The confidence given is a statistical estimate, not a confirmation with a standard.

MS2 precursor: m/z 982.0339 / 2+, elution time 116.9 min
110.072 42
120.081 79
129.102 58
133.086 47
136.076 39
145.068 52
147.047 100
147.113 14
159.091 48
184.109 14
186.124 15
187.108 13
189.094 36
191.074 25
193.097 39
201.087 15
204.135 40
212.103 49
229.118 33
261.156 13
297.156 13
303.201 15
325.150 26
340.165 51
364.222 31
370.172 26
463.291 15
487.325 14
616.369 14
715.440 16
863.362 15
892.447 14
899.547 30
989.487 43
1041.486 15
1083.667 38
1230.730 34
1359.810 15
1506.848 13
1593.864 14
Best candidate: [+57.0215]-GPGTSFEFALAIVEALVGK (prob. 0.65) or something else (prob. 0.35)
Neutral mass: 1962.053 Da
Fragment ions: imm. F at 120.081; y_1-H2O at 129.102; y_1 at 147.113; a_2 at 184.109; y_2-H2O at 186.124; y_2-NH3 at 187.108; y_2 at 204.135; b_2 at 212.103; y_3 at 303.201; b_4 at 370.172; y_5 at 487.325; y_6 at 616.369; y_7 at 715.440; y_9 at 899.547; y_11 at 1083.667; y_12 at 1230.730; y_13 at 1359.810; y_14 at 1506.848; y_15 at 1593.864

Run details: Organisms in this study: Homo sapiens and Mus musculus. Proteins were proteolysed with trypsin. The method of fragmentation was HCD.